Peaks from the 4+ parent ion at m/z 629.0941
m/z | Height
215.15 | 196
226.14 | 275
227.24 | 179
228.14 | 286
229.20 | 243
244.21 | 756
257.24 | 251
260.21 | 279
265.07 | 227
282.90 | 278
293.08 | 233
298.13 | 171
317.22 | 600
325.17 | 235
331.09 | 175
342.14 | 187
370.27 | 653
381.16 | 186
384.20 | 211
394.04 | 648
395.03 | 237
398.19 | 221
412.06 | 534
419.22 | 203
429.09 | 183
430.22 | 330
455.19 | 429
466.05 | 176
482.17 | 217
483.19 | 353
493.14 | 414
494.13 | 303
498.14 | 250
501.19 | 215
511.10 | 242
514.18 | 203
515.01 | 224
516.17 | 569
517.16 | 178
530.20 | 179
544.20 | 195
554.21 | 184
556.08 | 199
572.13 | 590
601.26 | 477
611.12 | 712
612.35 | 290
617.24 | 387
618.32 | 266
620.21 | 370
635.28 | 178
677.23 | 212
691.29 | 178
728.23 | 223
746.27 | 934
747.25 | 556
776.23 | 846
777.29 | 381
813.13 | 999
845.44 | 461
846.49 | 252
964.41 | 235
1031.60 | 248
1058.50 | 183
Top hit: RAGISSFGIGGVNAHVVIEEYIPK - fairly high
Modifications: none
Calculated mass: 2512.3438 Da
Error: +1.4 ppm
Share of listed intensity explained: 28%
Cleavages seen: 7 of 23
Protein: Polyketide synthase PksN (pksN, O31782)
Position in protein: 4492-4515
Residues whose order the peaks leave open: R1-A2, G3-I4, F7-G8, G10-I22, P23-K24
Ions assigned:
y2-H2O+: 226.14
b2+: 228.14
y2+: 244.21
a3+: 257.24
b4-NH3+: 381.16
b4+: 398.19
a6+: 544.20
b6-H2O+: 554.21
b6+: 572.13
b14-H2O++: 635.28
y19+++: 677.23
a7+: 691.29
b8+: 776.23
b8+ isotope: 777.29
y15++: 813.13
y20++: 1058.50

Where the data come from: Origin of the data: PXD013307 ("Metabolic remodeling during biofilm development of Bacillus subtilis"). organism=Bacillus subtilis subsp. subtilis NCIB 3610 = ATCC 6051 = DSM 10. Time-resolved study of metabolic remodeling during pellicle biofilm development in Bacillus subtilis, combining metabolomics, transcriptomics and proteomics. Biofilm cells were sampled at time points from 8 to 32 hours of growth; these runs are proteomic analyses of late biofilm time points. Proteolysis was carried out with trypsin. Fragment ions were generated by HCD. Fragments were measured at unit resolution, so match them within 0.5 m/z.